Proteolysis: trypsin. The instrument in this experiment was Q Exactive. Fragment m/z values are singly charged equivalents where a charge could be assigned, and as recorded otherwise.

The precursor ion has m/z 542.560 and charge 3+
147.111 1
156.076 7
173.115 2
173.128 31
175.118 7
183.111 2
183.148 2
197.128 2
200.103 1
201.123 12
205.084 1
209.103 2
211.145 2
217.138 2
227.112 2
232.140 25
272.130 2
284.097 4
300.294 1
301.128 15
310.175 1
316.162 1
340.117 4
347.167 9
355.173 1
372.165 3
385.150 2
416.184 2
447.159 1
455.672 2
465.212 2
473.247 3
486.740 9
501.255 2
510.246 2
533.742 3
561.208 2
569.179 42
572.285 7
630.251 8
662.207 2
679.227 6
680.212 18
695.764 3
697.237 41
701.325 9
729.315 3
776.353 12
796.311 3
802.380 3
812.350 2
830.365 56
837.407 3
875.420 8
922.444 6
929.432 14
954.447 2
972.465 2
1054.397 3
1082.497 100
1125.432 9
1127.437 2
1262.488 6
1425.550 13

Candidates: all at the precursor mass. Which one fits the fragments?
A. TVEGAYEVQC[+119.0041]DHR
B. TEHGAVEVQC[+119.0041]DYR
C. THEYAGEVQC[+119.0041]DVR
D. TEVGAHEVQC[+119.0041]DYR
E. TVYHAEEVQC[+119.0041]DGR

Result: E, TVYHAEEVQC[+119.0041]DGR.

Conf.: probable, 90%
Fragment assignments: b7 830.37 | y4 569.18 | y5 697.24 | a2 173.13 | y2 232.14 | y5-NH3 680.21 | int YH 301.13 | b8 929.43 | y11 1425.55 | b2 201.12 | y9 1125.43 | b6 701.33 | y3 347.17 | y1 175.12 | b5 572.29 | y5-H2O 679.23 | y10 1262.49 | y5-H2O++ 340.12 | int YHA 372.17 | y6 796.31 | y8 1054.40 | b7-H2O 812.35 | int HA 209.10 | b2-H2O 183.11